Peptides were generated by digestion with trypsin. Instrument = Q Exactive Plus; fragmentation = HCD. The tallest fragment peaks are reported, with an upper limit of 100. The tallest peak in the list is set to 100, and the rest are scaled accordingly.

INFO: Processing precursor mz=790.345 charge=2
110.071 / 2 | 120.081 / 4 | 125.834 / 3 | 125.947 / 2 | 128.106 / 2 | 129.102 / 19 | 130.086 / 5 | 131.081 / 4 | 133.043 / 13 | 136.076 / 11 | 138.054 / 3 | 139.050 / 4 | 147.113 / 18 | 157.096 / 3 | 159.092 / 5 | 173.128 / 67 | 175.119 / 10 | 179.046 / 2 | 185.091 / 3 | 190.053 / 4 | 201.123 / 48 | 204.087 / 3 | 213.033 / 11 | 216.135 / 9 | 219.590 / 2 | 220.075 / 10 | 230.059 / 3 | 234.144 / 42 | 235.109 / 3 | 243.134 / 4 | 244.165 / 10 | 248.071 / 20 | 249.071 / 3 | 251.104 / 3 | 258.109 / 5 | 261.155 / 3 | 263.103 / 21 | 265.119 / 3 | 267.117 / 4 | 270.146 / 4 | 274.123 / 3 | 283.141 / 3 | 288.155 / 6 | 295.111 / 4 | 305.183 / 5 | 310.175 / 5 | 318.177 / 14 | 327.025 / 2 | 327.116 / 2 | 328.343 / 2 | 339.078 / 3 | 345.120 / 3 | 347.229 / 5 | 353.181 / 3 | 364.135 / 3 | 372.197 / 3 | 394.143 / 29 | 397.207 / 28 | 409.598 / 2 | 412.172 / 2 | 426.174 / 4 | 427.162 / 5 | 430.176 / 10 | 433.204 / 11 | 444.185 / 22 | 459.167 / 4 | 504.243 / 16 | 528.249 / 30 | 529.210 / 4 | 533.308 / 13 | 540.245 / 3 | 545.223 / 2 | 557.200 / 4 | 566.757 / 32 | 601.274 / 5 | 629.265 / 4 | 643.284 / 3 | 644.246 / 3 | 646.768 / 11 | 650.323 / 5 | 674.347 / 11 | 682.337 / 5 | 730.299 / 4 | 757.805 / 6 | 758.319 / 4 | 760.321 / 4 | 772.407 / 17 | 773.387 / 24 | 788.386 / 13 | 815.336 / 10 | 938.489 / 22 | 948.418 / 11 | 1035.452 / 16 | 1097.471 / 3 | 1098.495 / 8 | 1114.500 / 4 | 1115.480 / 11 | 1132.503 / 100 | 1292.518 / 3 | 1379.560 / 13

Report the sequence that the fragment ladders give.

The precursor has m/z 790.345 and charge 2+, which gives a neutral mass of 1578.675 Da.

y-ion ladder, read starting at the C-terminus, from H2O plus a proton (19.018):
y1 147.113: +128.095 = K
y2 261.155: +114.042 = N
y3 318.177: +57.022 = G
y4 433.204: +115.027 = D
y5 504.243: +71.039 = A
y7 674.347: +170.104 = a gap that could be A + V, or G + L/I
y8 788.386: +114.039 = N
y9 948.418: +160.032 = C(+57.02)
y10 1035.452: +87.034 = S
y11 1132.503: +97.051 = P
y13 1379.560: +247.057 = a gap that could be C(+57.02) + S
From the last y ion up to MH+: 200.12 = a gap that could be L/I + S, or T + V

The b series goes from the N-terminus, and its starting value is a proton (1.007):
b2 201.123: +200.116 = a gap that could be L/I + S, or T + V
b3 288.155: +87.032 = S

From b 288.155, y 1132.503 and the neutral mass: 160.03 = C(+57.02)

What the steps support is [gap 200.116]SC[+57.0215]PSC[+57.0215]N[gap 170.104]ADGNK; they leave the rest open.

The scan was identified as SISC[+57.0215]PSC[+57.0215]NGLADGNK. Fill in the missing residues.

200.116 = SI (calculated 200.116)
170.104 = GL (calculated 170.106)
The peptide's calculated mass is 1578.677 Da.

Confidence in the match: firm, 99%
Explained peaks:
  147.113 y1
  261.155 y2
  318.177 y3
  433.204 y4
  504.243 y5
  674.347 y7
  788.386 y8
  948.418 y9
  1035.452 y10
  1132.503 y11
  566.757 y11++
  646.768 y12++
  1379.560 y13
  201.123 b2
  288.155 b3
  129.102 y1-H2O
  130.086 y1-NH3
  1114.500 y11-H2O
  1115.480 y11-NH3
  270.146 b3-H2O
  430.176 b4-H2O
  173.128 a2
  157.096 int(PS-CO)
  185.091 int(PS)
  220.075 int(SC[+57.0215]-CO)
  230.059 int(SC[+57.0215]-H2O)
  248.071 int(SC[+57.0215])
  345.120 int(SC[+57.0215]P)
  459.167 int(PSC[+57.0215]N)
  629.265 int(PSC[+57.0215]NGL)
  133.043 imm C(cam)